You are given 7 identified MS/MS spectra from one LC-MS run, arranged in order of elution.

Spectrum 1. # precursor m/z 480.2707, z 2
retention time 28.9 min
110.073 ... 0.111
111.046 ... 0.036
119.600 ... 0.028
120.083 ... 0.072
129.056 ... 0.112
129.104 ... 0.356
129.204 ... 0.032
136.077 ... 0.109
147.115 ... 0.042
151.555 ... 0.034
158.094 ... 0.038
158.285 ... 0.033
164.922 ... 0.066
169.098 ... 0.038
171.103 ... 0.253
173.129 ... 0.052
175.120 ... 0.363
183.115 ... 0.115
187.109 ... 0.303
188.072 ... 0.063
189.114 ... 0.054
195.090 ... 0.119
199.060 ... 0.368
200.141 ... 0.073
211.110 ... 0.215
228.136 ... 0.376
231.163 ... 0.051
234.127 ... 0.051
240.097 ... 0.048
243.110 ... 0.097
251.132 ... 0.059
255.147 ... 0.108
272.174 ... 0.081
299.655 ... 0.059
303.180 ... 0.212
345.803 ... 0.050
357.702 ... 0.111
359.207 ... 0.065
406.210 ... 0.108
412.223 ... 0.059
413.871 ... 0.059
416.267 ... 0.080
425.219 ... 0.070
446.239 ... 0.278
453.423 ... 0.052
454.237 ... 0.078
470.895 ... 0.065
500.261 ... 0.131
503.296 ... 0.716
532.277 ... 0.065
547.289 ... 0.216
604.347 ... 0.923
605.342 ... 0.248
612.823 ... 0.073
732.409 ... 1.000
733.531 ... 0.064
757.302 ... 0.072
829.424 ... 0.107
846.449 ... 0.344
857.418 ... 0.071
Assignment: LNQTSLQR, probability 0.99
Assigned peaks:
- 175.120: y1
- 303.180: y2
- 416.267: y3
- 503.296: y4
- 604.347: y5
- 732.409: y6
- 846.449: y7
- 228.136: b2
- 158.094: y1-NH3
- 357.702: y6-H2O++
- 829.424: y7-NH3
- 211.110: b2-NH3
- 200.141: a2
- 243.110: int. NQ

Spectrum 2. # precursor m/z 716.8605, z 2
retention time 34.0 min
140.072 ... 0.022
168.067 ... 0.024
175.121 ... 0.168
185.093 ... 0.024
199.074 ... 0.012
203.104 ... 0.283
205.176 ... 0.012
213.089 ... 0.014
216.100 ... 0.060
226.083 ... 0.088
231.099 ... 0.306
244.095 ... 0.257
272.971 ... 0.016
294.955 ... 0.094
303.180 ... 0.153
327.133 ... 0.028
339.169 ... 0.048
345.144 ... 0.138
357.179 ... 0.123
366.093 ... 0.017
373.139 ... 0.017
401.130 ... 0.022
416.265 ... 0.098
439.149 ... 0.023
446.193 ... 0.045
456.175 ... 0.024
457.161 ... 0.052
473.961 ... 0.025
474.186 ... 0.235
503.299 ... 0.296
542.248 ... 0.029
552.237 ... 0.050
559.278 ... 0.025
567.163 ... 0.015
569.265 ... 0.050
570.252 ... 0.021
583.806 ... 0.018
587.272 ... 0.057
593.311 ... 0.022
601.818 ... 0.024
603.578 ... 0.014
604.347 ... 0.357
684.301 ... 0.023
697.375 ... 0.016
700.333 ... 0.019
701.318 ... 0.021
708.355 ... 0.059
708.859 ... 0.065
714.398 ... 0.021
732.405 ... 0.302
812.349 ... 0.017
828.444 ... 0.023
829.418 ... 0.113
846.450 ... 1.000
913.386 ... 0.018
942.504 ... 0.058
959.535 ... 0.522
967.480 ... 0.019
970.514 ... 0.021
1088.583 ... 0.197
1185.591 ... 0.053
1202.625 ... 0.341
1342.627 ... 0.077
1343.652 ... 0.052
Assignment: TENELNQTSLQR, probability 0.99
Assigned peaks:
- 175.121: y1
- 303.180: y2
- 416.265: y3
- 503.299: y4
- 604.347: y5
- 732.405: y6
- 846.450: y7
- 959.535: y8
- 1088.583: y9
- 1202.625: y10
- 601.818: y10++
- 231.099: b2
- 345.144: b3
- 474.186: b4
- 587.272: b5
- 701.318: b6
- 714.398: y6-H2O
- 828.444: y7-H2O
- 829.418: y7-NH3
- 942.504: y8-NH3
- 1185.591: y10-NH3
- 213.089: b2-H2O
- 327.133: b3-H2O
- 456.175: b4-H2O
- 457.161: b4-NH3
- 569.265: b5-H2O
- 570.252: b5-NH3
- 812.349: b7-NH3
- 203.104: a2
- 446.193: a4
- 559.278: a5
- 708.355: precursor-NH3++
- 216.100: int. EN-CO
- 226.083: int. EN-H2O
- 244.095: int. EN
- 339.169: int. NEL-H2O
- 357.179: int. NEL
- 373.139: int. ENE
- 708.859: precursor-NH3++ isotope

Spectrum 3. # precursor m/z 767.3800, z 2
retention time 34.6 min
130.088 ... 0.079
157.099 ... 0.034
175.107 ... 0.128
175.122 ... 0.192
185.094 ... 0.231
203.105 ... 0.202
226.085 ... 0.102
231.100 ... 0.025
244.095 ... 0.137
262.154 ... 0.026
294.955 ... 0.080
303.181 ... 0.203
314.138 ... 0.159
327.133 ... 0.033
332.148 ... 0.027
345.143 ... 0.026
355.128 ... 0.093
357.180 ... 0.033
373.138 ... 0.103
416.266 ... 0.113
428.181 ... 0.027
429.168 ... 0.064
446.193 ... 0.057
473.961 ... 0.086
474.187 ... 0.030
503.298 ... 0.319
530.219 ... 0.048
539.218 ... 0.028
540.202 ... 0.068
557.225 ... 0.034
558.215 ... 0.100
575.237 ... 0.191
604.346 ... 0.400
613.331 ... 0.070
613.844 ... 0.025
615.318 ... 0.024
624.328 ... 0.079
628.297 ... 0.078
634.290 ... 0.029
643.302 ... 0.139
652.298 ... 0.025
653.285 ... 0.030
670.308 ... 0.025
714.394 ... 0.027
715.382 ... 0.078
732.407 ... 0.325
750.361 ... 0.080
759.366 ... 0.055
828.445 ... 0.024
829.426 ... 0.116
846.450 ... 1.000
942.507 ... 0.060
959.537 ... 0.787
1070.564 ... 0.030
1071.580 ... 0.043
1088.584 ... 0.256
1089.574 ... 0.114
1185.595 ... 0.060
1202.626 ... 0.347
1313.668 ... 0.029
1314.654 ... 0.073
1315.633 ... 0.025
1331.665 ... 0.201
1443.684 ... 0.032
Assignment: TTENELNQTSLQR, probability 0.90
Assigned peaks:
- 175.122: y1
- 303.181: y2
- 416.266: y3
- 503.298: y4
- 604.346: y5
- 732.407: y6
- 846.450: y7
- 959.537: y8
- 1088.584: y9
- 1202.626: y10
- 1331.665: y11
- 203.105: b2
- 332.148: b3
- 446.193: b4
- 575.237: b5
- 714.394: y6-H2O
- 715.382: y6-NH3
- 828.445: y7-H2O
- 829.426: y7-NH3
- 942.507: y8-NH3
- 1070.564: y9-H2O
- 1185.595: y10-NH3
- 1313.668: y11-H2O
- 1314.654: y11-NH3
- 185.094: b2-H2O
- 314.138: b3-H2O
- 428.181: b4-H2O
- 429.168: b4-NH3
- 557.225: b5-H2O
- 558.215: b5-NH3
- 670.308: b6-H2O
- 175.107: a2
- 226.085: int. EN-H2O
- 231.100: int. TE
- 244.095: int. EN
- 327.133: int. TEN-H2O
- 345.143: int. TEN
- 355.128: int. ENE-H2O
- 357.180: int. NEL
- 373.138: int. ENE
- 474.187: int. TENE

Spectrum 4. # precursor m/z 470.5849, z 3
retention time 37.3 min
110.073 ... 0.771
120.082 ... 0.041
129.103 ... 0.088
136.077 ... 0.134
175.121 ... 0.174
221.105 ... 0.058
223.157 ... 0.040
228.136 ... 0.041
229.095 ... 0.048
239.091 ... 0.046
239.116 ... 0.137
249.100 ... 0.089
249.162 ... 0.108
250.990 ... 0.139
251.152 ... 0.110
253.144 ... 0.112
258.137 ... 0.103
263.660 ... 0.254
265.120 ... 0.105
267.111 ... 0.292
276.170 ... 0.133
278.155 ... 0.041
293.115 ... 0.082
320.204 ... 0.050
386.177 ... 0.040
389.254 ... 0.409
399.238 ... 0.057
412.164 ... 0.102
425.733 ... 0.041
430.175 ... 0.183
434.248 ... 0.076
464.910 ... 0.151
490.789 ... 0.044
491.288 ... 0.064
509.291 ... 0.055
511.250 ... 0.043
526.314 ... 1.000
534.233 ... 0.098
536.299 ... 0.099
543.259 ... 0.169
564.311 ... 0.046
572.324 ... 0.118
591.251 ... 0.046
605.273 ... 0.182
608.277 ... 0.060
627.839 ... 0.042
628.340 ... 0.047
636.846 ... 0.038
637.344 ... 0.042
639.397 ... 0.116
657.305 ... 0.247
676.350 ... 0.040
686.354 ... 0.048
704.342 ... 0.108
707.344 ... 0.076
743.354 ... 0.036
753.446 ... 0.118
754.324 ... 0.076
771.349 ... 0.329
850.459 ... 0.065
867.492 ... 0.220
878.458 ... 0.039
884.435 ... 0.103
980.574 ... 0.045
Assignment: HEYINNIHLTR, probability 0.99
Assigned peaks:
- 175.121: y1
- 276.170: y2
- 389.254: y3
- 526.314: y4
- 263.660: y4++
- 639.397: y5
- 320.204: y5++
- 753.446: y6
- 867.492: y7
- 434.248: y7++
- 980.574: y8
- 490.789: y8++
- 572.324: y9++
- 636.846: y10++
- 267.111: b2
- 430.175: b3
- 543.259: b4
- 657.305: b5
- 771.349: b6
- 386.177: b6++
- 884.435: b7
- 511.250: b8++
- 509.291: y4-NH3
- 850.459: y7-NH3
- 425.733: y7-NH3++
- 627.839: y10-H2O++
- 249.100: b2-H2O
- 412.164: b3-H2O
- 754.324: b6-NH3
- 239.116: a2
- 743.354: a6
- 464.910: precursor-NH3+++
- 223.157: int. IH-CO
- 228.136: int. IN
- 229.095: int. NN
- 251.152: int. IH
- 265.120: int. EY-CO
- 293.115: int. EY
- 110.073: immonium H
- 136.077: immonium Y
- 628.340: y10-H2O++ isotope
- 637.344: y10++ isotope

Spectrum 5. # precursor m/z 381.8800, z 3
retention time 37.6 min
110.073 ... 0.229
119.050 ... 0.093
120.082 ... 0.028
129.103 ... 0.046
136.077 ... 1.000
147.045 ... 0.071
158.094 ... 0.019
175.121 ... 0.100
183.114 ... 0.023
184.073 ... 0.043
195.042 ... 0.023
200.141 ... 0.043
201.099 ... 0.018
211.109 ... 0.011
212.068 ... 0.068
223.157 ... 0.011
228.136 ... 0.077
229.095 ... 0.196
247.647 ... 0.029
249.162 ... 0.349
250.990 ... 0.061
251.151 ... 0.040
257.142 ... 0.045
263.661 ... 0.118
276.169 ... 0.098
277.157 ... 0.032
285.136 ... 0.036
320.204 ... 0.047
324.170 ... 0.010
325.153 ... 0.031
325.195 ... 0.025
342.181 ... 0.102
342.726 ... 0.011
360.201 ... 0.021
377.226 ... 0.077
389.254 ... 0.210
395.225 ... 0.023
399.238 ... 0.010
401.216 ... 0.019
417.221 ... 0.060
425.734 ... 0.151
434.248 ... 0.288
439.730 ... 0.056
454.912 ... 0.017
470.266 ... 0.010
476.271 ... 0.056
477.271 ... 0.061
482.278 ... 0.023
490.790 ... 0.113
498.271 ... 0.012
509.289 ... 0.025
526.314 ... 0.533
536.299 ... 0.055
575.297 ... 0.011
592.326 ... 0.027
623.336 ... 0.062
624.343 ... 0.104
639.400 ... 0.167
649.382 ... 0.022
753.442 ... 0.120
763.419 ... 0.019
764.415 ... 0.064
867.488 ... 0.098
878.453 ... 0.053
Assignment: YINNIHLTR, probability 0.90
Assigned peaks:
- 175.121: y1
- 276.169: y2
- 389.254: y3
- 526.314: y4
- 263.661: y4++
- 639.400: y5
- 320.204: y5++
- 753.442: y6
- 377.226: y6++
- 867.488: y7
- 434.248: y7++
- 490.790: y8++
- 277.157: b2
- 158.094: y1-NH3
- 509.289: y4-NH3
- 482.278: y8-NH3++
- 425.734: b7-H2O++
- 249.162: a2
- 200.141: int. IN-CO
- 201.099: int. NN-CO
- 223.157: int. IH-CO
- 228.136: int. IN
- 229.095: int. NN
- 251.151: int. IH
- 342.181: int. INN
- 110.073: immonium H
- 136.077: immonium Y

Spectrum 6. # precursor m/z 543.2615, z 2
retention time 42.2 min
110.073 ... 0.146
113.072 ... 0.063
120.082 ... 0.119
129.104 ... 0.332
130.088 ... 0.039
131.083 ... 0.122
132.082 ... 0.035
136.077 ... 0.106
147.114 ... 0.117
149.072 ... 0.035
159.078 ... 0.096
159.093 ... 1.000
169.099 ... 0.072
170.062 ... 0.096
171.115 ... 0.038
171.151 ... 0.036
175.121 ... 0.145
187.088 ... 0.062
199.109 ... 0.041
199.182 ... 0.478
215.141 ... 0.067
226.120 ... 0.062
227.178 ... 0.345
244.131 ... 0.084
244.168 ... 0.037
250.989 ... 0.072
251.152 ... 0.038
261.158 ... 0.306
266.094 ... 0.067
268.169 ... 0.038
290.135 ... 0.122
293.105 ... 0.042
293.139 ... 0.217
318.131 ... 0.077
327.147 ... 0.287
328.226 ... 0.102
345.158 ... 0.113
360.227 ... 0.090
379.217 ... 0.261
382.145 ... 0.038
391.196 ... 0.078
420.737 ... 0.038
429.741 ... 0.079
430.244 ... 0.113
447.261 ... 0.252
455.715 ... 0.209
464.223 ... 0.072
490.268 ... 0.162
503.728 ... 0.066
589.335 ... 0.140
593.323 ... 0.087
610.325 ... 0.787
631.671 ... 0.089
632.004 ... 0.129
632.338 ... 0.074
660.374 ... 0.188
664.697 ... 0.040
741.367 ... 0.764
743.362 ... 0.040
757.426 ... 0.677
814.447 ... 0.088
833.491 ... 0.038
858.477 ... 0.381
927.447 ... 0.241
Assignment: GTWMYSVNK, probability 0.99
Assigned peaks:
- 147.114: y1
- 261.158: y2
- 360.227: y3
- 447.261: y4
- 610.325: y5
- 741.367: y6
- 927.447: y7
- 464.223: y7++
- 159.078: b2
- 345.158: b3
- 129.104: y1-H2O
- 130.088: y1-NH3
- 244.131: y2-NH3
- 455.715: y7-NH3++
- 327.147: b3-H2O
- 131.083: a2
- 290.135: int. WM-CO
- 318.131: int. WM
- 382.145: int. MYS
- 136.077: immonium Y
- 159.093: immonium W

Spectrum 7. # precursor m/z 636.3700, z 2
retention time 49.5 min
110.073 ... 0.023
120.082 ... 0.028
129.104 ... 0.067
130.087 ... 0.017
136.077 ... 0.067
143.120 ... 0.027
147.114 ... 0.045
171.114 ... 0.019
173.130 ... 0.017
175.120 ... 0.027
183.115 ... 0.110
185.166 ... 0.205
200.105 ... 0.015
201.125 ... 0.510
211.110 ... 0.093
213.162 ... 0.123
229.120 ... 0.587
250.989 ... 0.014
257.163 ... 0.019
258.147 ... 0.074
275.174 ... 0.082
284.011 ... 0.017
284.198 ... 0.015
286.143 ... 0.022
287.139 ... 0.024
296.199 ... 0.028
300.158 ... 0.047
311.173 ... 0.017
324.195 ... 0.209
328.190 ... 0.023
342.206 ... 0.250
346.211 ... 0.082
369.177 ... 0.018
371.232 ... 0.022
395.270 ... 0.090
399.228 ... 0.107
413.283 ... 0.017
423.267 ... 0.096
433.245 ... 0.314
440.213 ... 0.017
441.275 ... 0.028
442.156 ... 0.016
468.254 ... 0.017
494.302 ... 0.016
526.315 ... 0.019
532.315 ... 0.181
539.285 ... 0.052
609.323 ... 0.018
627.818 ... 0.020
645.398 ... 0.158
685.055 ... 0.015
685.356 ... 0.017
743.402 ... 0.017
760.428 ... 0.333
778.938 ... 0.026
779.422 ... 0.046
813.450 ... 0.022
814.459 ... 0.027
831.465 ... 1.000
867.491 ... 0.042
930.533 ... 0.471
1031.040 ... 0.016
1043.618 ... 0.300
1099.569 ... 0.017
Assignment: EVLVADLVSAQK, probability 0.99
Assigned peaks:
- 147.114: y1
- 275.174: y2
- 346.211: y3
- 433.245: y4
- 532.315: y5
- 645.398: y6
- 760.428: y7
- 831.465: y8
- 930.533: y9
- 1043.618: y10
- 229.120: b2
- 342.206: b3
- 441.275: b4
- 129.104: y1-H2O
- 130.087: y1-NH3
- 257.163: y2-H2O
- 258.147: y2-NH3
- 743.402: y7-NH3
- 813.450: y8-H2O
- 211.110: b2-H2O
- 324.195: b3-H2O
- 423.267: b4-H2O
- 494.302: b5-H2O
- 201.125: a2
- 413.283: a4
- 143.120: int. VA-CO
- 171.114: int. VA
- 185.166: int. VL-CO
- 200.105: int. AQ
- 213.162: int. VL
- 284.198: int. LVA
- 286.143: int. VAD
- 287.139: int. SAQ
- 300.158: int. ADL
- 328.190: int. DLV
- 371.232: int. LVSA
- 399.228: int. LVAD

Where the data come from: In terms of species, the sample is from Homo sapiens. Fragmentation by HCD.